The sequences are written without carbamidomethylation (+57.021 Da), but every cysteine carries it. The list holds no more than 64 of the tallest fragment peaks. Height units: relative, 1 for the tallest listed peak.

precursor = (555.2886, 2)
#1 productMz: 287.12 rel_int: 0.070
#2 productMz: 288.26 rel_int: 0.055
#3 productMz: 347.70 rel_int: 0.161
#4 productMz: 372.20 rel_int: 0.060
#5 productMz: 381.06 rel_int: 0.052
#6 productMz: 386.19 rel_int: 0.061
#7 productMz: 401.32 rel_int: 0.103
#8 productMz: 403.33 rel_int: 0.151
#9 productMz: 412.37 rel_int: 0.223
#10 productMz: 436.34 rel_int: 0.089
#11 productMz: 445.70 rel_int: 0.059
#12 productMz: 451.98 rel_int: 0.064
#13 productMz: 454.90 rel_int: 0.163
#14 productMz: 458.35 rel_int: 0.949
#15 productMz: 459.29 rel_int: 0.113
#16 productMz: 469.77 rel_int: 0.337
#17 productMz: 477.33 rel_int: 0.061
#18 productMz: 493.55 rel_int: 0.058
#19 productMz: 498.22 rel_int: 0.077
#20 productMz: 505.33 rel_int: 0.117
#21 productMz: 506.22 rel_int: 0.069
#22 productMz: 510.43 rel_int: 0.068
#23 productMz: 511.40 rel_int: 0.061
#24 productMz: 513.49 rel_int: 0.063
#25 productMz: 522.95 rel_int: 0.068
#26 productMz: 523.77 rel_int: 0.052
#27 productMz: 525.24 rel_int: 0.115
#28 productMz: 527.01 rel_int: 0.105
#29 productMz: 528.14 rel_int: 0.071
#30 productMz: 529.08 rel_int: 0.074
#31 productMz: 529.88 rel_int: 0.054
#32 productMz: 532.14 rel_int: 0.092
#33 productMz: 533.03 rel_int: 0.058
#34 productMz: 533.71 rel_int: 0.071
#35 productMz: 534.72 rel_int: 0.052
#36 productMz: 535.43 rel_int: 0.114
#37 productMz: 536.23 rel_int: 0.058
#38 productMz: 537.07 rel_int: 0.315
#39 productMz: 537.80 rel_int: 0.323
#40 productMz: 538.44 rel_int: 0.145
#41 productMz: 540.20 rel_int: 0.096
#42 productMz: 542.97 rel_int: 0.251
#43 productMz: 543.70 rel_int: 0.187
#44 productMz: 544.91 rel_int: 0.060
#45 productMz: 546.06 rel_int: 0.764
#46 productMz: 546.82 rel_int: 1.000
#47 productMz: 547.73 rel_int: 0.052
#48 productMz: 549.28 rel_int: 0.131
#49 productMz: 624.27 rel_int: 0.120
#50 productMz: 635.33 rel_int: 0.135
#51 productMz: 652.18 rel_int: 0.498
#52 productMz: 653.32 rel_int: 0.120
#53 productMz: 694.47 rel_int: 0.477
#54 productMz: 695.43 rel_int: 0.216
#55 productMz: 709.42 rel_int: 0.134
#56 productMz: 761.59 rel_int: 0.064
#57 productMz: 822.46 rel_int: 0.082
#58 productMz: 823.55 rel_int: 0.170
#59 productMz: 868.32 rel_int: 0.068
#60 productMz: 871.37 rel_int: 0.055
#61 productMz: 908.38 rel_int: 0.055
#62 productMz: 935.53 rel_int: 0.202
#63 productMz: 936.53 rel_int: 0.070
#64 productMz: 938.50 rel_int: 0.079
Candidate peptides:
1. GNDEHVGLIR, 0.99
Calculated mass: 1108.5625 Da
Precursor mass error: +0.1 ppm
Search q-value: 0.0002
From protein: 14-3-3 domain-containing protein (KP509_37G003300, A0A8T2Q4X2)
Protein's organism: Ceratopteris richardii
Precursor neutral mass: 1108.563 Da
Fragment annotation: 288.26 y2, 401.32 y3, 458.35 y4, 694.47 y6, 347.70 y6(2+), 823.55 y7, 412.37 y7(2+), 938.50 y8, 469.77 y8(2+), 527.01 y9(2+), 287.12 b3, 652.18 b6, 709.42 b7, 822.46 b8, 935.53 b9, 635.33 b6-NH3, 525.24 a5, 624.27 a6, 546.06 prec-H2O(2+), 459.29 y4 13C, 653.32 b6 13C, 695.43 y6 13C, 936.53 b9 13C

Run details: Sample species: Ceratopteris richardii. Sample details: run type: fraction series; material: frond extract; extract: native extract, size exclusion chromatography. The protease here was trypsin. What were the spectra measured on? Orbitrap Fusion. Low-resolution MS/MS; allow 0.5 m/z on fragment masses.